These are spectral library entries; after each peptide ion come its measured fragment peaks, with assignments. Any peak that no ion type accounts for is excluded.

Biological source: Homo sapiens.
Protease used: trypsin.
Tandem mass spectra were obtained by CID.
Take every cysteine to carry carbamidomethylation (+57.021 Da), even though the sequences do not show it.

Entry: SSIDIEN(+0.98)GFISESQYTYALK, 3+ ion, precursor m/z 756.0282
60.044 / 117 a1
86.096 / 999 imm L/I
175.070 / 141 b2
370.700 / 374 y6-H2O++
403.180 / 153 b4
433.208 / 110 int(N(+0.98)GFI)
487.260 / 180 y8++
488.271 / 100 a5
494.296 / 67 y4
499.215 / 143 int(YTYA)
516.268 / 111 b5
595.343 / 172 y5
651.831 / 71 y11++
758.409 / 183 y6
760.344 / 116 b7
817.349 / 204 b8
886.475 / 66 y7
946.423 / 112 b9-H2O
964.424 / 98 b9
973.503 / 69 y8
1060.494 / 69 b10-NH3
1102.533 / 81 y9
1189.574 / 311 y10
1491.666 / 109 b14-NH3
Match probability: 90%